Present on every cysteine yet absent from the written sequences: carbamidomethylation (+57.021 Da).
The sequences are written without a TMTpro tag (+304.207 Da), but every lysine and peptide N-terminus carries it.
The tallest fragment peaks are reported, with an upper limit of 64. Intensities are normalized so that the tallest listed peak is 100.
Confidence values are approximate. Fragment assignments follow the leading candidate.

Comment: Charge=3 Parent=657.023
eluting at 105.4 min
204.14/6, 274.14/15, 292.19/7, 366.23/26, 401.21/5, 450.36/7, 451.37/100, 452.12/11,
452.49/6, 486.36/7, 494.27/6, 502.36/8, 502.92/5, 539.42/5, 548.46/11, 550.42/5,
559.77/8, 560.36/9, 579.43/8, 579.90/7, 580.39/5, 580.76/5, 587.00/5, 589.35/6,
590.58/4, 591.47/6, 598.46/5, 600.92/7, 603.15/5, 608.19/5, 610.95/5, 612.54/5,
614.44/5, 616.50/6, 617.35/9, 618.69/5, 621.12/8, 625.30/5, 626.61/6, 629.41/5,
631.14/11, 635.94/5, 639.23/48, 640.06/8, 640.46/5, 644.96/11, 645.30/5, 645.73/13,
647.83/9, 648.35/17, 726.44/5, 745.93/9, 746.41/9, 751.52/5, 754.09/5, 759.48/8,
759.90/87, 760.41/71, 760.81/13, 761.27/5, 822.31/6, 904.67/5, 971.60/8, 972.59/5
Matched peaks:
y1	451.37
b1	452.12
b5 2+	486.36
b6 2+	559.77
b7 2+	617.35
y8 2+	639.23
b8 2+	645.73
y10 2+	759.48
b5	971.60
b5 isotope	972.59
Proposed peptide: FLQDYFDGN(deam)LK [0.25]
Neutral mass: 1968.047 Da

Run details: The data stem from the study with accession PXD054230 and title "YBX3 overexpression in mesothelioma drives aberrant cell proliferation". organism=Homo sapiens. Sample conditions: material: cultured cells; extract: OOPS interface (RNA-bound proteins); mixed conditions: mesothelioma patient-derived cell lines 7T, 8T, 13T and healthy primary control cells. Digest: trypsin. Instrument used: Orbitrap Fusion Lumos. Fragmentation used: CID. The fragment scans are low resolution (about ±0.5 m/z).